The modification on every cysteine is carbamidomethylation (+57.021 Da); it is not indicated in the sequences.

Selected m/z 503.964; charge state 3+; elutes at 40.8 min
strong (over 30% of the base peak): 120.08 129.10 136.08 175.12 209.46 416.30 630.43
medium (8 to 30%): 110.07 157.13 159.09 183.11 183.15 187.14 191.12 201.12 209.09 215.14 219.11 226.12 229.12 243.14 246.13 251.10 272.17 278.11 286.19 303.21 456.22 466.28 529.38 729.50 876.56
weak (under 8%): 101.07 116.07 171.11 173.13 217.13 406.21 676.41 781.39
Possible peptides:
#1 LDYNKFVTLIKR (prob. 0.99)
Matched intensity: 53% | Bond coverage: 8 of 11 | From protein: Uncharacterized protein (BOX15_Mlig010589g1, A0A267DI56) | Protein's organism: Macrostomum lignano | Measured neutral mass: 1508.870 Da | Order not fixed by the main ion series: L1-D2, Y3-K5
Fragment ions:
- 120.08: imm. F
- 136.08: imm. Y
- 175.12: y1
- 187.14: int(TL-CO)
- 201.12: a2
- 215.14: int(TL)
- 229.12: b2
- 243.14: int(NK)
- 278.11: int(YN)
- 286.19: y2-NH3
- 303.21: y2
- 406.21: int(YNK)
- 416.30: y3
- 529.38: y4
- 630.43: y5
- 729.50: y6
- 781.39: b6
- 876.56: y7

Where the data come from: Sample origin: Macrostomum lignano. Recorded for this sample: strain: DV1. Enzymatic digestion was performed using trypsin. Fragment spectra were generated by HCD and measured on Q Exactive.